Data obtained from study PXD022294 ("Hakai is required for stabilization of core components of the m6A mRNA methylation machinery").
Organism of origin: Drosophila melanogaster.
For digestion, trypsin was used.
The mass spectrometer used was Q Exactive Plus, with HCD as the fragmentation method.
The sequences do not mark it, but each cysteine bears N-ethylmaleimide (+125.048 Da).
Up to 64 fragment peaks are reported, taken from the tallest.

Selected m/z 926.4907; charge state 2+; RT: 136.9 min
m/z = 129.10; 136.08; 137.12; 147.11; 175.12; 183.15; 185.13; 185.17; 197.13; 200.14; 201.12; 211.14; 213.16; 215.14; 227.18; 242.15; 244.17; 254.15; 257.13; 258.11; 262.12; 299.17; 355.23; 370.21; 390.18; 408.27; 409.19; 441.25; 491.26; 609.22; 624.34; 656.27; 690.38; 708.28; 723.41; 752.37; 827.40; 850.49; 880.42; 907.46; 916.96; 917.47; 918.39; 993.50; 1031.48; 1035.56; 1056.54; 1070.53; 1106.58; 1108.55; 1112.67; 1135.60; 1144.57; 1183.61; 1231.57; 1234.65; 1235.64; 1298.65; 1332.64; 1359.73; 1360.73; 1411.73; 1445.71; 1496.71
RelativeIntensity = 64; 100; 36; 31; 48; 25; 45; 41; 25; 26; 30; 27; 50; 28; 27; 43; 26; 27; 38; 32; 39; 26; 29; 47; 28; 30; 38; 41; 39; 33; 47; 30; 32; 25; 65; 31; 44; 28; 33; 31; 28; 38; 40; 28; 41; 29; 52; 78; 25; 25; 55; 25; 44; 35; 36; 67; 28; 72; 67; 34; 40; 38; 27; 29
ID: LANAAIDIYAM(ox)VVTQSR 99%
Modified residues: oxidation on M11
Chemical formula: C80H134N22O26S
Precursor error: +5.8 ppm
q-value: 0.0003
Neutral mass: 1850.967 Da
Stretches of unproven order: L1-A2, A10-V13, T14-S16
Ions assigned: 136.08 = imm Y, 1070.53 = y9, 1298.65 = y11, 1234.65 = y11-CH4SO, 175.12 = y1, 370.21 = b4, 185.13 = b2, 441.25 = b5, 491.26 = y4, 1411.73 = y12, 257.13 = ANA internal, 1183.61 = y10, 907.46 = y8, 299.17 = b3